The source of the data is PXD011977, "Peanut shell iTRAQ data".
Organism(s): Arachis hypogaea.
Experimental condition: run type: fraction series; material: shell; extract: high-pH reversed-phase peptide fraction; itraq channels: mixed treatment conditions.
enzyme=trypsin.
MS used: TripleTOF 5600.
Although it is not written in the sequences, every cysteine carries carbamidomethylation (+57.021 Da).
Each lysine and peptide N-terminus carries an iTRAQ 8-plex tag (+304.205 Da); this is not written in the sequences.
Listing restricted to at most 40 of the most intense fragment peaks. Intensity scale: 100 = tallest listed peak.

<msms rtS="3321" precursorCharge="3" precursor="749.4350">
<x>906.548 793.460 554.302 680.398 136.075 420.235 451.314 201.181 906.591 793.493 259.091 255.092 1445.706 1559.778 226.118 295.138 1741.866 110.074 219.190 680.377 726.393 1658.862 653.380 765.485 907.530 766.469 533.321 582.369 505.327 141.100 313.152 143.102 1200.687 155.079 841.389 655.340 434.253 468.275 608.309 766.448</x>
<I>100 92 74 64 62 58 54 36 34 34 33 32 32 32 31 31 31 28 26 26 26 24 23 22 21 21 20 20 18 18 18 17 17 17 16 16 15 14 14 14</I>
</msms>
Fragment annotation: y1+ = 451.314, y2+ = 582.369, y3+ = 653.380, y4+ = 766.469, b1+ = 420.235, b2+ = 533.321, b3+ = 680.398, b4+ = 793.460, b5+ = 906.548, b9-H2O+ = 1200.687, a2+ = 505.327, PG internal = 155.079, PGA internal = 226.118, immonium Y = 136.075
Peptide: DIFLLPGASYVLAMK
Conf.: confident, 99%
Molecular formula: C92[13C]14H172N22[15N]2O26S
Calculated mass: 2245.3006 Da
Error: -7.7 ppm
Share of listed intensity explained: 46%
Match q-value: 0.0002
Precursor neutral mass: 2245.283 Da